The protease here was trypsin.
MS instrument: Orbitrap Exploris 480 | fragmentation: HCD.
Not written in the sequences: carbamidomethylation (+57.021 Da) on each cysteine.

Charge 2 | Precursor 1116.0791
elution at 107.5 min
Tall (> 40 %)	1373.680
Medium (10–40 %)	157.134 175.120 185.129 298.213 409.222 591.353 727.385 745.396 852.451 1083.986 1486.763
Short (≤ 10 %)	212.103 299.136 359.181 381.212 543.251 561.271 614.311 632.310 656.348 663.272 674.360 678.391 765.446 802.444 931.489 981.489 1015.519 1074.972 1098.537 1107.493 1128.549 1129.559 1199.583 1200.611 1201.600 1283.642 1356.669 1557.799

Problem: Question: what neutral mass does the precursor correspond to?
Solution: With 1.00728 as the proton mass, (m/z − 1.00728) × 2 = 2230.144 Da.

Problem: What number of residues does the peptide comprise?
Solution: Its length is 21 residues.

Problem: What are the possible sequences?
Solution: AIIMSGTAIPNFYSSSPIYAK (confidence 99%)

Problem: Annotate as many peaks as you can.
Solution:
| m/z | ion |
|---|---|
| 381.212 | y3 |
| 591.353 | y5 |
| 678.391 | y6 |
| 852.451 | y8 |
| 1015.519 | y9 |
| 1373.680 | y12 |
| 1486.763 | y13 |
| 1557.799 | y14 |
| 185.129 | b2 |
| 298.213 | b3 |
| 674.360 | b7 |
| 745.396 | b8 |
| 1356.669 | y12-NH3 |
| 656.348 | b7-H2O |
| 727.385 | b8-H2O |
| 157.134 | a2 |
| 212.103 | int(PN) |

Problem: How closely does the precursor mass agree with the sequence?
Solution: The calculated m/z equals 1116.0745; accordingly, the error equals +4.1 ppm.